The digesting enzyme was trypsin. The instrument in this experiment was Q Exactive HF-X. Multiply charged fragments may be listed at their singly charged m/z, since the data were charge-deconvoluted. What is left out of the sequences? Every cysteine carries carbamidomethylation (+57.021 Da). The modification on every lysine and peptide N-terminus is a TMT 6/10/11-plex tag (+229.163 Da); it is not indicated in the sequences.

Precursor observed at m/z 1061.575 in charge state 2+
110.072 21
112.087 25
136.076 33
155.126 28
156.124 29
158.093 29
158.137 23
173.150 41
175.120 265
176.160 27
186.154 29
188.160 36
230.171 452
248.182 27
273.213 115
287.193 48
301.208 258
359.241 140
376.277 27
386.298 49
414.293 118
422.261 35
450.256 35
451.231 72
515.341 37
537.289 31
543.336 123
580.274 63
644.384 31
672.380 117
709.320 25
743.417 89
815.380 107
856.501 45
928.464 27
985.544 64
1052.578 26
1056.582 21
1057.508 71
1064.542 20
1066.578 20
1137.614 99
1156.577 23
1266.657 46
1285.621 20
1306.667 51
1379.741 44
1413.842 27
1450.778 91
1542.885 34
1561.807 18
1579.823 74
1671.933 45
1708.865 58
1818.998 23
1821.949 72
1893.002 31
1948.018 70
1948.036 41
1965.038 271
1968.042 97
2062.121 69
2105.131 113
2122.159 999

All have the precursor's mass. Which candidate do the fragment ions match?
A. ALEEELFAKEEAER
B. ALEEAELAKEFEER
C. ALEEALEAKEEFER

Candidate C, ALEEALEAKEEFER.

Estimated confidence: very high
Explained peaks:
175.120 → y1
451.231 → y3
580.274 → y4
709.320 → y5
1066.578 → y6
1137.614 → y7
1266.657 → y8
1379.741 → y9
1450.778 → y10
1579.823 → y11
1708.865 → y12
1821.949 → y13
301.208 → b1
414.293 → b2
543.336 → b3
672.380 → b4
743.417 → b5
856.501 → b6
985.544 → b7
1056.582 → b8
1413.842 → b9
1542.885 → b10
1671.933 → b11
1818.998 → b12
1948.036 → b13
158.093 → y1-NH3
1561.807 → y11-H2O
273.213 → a1
386.298 → a2
515.341 → a3
644.384 → a4
1052.578 → precursor-H2O 2+
2122.159 → precursor
112.087 → imm R-NH3
230.171 → cleaved tag